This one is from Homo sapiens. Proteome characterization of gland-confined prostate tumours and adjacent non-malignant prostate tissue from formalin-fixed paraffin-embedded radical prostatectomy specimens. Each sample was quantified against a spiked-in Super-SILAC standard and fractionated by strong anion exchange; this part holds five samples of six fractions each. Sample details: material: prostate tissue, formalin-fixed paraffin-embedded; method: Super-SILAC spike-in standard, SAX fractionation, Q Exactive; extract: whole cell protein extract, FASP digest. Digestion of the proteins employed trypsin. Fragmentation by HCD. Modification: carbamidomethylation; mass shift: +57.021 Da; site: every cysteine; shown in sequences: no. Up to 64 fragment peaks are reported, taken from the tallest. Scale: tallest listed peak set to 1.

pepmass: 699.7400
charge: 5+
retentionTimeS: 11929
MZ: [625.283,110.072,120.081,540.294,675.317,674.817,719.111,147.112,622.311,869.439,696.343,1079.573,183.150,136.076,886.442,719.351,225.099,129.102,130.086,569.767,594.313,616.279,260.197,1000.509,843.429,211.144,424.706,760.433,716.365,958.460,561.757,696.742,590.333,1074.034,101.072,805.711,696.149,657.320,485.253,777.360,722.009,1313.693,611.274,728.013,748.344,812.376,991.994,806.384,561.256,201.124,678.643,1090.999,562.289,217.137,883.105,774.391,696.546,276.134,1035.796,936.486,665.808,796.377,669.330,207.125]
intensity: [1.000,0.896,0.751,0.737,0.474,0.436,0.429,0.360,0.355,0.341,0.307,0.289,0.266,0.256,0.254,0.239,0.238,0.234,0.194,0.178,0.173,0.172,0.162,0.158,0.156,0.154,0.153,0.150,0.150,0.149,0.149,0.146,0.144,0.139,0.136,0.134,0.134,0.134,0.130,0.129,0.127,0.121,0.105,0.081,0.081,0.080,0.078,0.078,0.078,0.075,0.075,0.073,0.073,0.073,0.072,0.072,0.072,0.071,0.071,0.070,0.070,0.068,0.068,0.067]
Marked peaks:
* 625.283 = b11 2+
* 110.072 = immonium H
* 120.081 = immonium F
* 540.294 = y9 2+
* 675.317 = b12 2+ 13C
* 674.817 = b12 2+
* 147.112 = y1
* 622.311 = b5
* 869.439 = y7
* 696.343 = precursor-NH3 5+
* 1079.573 = y9
* 183.150 = PL-CO internal
* 136.076 = immonium Y
* 886.442 = y15 2+
* 719.351 = b6
* 225.099 = b2
* 129.102 = y1-H2O
* 130.086 = y1-NH3
* 594.313 = a5
* 616.279 = b11-H2O 2+
* 260.197 = y2
* 1000.509 = y17 2+
* 211.144 = PL internal
* 424.706 = b7 2+
* 716.365 = y18 3+
* 958.460 = y25 3+
* 696.742 = precursor-NH3 5+ 13C2
* 1074.034 = y18 2+
* 101.072 = immonium Q
* 696.149 = precursor-H2O 5+
* 485.253 = b4
* 1313.693 = y11
* 728.013 = b19 3+
* 748.344 = b13 2+
* 991.994 = y17-NH3 2+
* 561.256 = b10 2+
* 201.124 = SL internal
* 562.289 = y14 3+
* 883.105 = y23 3+
* 774.391 = y13 2+
* 696.546 = precursor-NH3 5+ 13C
* 665.808 = b12-H2O 2+
Putative IDs: {"HSLFHPEDTGQVFQ(deam)VSHSFPHPLYDMSLLK": 0.85, "HSLFHPEDTGQVFQVSHSFPHPLYDMSLLK at M+1": 0.15}
Modifications: deamidation on Q14
Chemical formula: C161H232N40O46S
Protein's organism: Homo sapiens
Precursor neutral mass: 3493.664 Da